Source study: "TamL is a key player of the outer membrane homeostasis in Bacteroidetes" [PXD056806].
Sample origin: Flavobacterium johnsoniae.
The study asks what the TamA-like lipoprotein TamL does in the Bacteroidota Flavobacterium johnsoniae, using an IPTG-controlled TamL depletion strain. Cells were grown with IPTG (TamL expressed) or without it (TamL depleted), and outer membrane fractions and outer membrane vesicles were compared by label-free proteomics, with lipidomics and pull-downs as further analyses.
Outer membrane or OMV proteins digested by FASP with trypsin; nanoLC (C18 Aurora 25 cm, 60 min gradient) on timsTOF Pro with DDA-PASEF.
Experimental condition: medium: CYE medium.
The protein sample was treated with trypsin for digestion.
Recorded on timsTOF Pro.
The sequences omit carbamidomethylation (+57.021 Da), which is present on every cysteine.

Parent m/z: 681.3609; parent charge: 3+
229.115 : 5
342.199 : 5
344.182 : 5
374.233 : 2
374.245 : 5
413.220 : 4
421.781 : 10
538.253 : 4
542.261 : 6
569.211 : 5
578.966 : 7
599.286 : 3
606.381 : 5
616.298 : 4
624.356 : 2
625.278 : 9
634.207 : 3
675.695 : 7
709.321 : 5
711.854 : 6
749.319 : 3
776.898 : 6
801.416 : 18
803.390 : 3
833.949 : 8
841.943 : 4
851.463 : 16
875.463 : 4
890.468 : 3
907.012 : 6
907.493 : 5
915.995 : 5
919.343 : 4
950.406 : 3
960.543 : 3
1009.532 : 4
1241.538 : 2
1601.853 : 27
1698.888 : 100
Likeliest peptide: ETLPDLEVIKTNAEDGVAK
Estimated confidence: tentative, 60%
Peak labels: 1698.888 y16; 1601.853 y15; 801.416 y15^2; 675.695 precursor-NH3^3; 344.182 b3; 374.245 y4; 538.253 b5-H2O; 803.390 y8